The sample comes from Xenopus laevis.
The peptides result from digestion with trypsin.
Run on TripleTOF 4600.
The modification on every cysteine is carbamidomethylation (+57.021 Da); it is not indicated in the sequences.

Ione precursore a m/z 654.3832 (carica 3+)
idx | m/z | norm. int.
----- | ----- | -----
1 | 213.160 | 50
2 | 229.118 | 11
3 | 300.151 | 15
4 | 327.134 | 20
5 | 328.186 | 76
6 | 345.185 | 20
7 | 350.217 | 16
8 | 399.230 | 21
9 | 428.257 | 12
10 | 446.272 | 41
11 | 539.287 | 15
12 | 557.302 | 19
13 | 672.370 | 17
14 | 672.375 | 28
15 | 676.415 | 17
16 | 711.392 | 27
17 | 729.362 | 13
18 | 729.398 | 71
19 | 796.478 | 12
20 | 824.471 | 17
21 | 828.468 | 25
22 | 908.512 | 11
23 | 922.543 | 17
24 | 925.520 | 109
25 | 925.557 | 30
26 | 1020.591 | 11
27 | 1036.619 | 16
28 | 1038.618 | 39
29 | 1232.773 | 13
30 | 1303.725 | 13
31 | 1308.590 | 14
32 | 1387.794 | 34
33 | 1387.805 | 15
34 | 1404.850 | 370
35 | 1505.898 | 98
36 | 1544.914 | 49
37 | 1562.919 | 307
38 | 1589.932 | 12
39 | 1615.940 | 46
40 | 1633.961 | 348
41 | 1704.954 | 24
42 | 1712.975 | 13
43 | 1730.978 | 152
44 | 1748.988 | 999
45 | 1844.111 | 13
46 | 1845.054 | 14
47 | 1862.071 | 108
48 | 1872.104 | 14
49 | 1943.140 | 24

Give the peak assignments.
213.160 = b2; 328.186 = b3; 399.230 = b4; 446.272 = y4; 539.287 = b6-H2O; 557.302 = b6; 672.370 = y6; 711.392 = y7-H2O; 729.398 = y7; 828.468 = y8; 922.543 = y18-H2O²⁺; 925.520 = y9; 1020.591 = y10-H2O; 1036.619 = b10; 1038.618 = y10; 1404.850 = y13; 1505.898 = y14; 1544.914 = y15-H2O; 1562.919 = y15; 1615.940 = y16-H2O; 1633.961 = y16; 1712.975 = b17-NH3; 1730.978 = y17-H2O; 1748.988 = y17; 1845.054 = y18-NH3; 1862.071 = y18

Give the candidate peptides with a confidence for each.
{"VLDAGTPIRIPVGPETLGR": "very strong"}

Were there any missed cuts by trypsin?
The missed-cleavage count is 1, with no cut after R9.

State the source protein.
ATP synthase subunit beta (atp5f1b.S, Q7ZWR6), residues 122 to 140; number of other genes with the same peptide: 2.